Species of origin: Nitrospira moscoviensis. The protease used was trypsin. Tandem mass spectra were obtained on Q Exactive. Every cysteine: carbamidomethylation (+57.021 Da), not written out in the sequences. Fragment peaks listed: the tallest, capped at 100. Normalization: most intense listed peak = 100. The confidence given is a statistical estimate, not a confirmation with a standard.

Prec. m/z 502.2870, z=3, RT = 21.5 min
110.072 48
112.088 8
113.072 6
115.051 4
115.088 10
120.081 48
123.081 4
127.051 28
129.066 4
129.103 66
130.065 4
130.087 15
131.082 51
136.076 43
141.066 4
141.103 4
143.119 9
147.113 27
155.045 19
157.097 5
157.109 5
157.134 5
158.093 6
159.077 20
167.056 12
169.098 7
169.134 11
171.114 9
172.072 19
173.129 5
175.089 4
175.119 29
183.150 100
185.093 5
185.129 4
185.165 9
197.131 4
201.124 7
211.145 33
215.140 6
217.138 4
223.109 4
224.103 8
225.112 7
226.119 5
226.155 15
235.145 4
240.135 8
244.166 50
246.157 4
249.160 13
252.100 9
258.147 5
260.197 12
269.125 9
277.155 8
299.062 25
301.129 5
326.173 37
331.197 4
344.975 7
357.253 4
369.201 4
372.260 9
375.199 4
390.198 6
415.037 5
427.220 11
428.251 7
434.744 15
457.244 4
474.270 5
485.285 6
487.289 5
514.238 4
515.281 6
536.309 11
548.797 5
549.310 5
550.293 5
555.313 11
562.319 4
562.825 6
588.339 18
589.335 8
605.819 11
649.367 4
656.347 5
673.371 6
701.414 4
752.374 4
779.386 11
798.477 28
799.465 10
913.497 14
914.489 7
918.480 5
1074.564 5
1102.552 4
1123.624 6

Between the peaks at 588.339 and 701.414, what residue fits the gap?
The residue mass of leucine or isoleucine (L/I) is 113.084, which matches the gap of 113.075.

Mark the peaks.
129.103	y1-H2O
130.087	y1-NH3
147.113	y1
155.045	b2-NH3
172.072	b2
226.155	y2-H2O
235.145	y4-H2O++
244.166	y2
252.100	b3-NH3
269.125	b3
372.260	y3
487.289	y4
562.319	y10++
562.825	y10++ 13C
588.339	y5
701.414	y6
798.477	y7
913.497	y8
1123.624	y10

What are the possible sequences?
GNPLPIDPLTDKPK (0.99)

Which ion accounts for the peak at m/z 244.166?
You are looking at y2 at m/z 244.166, which corresponds to the last 2 residues (PK), charge 1+.

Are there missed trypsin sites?
No.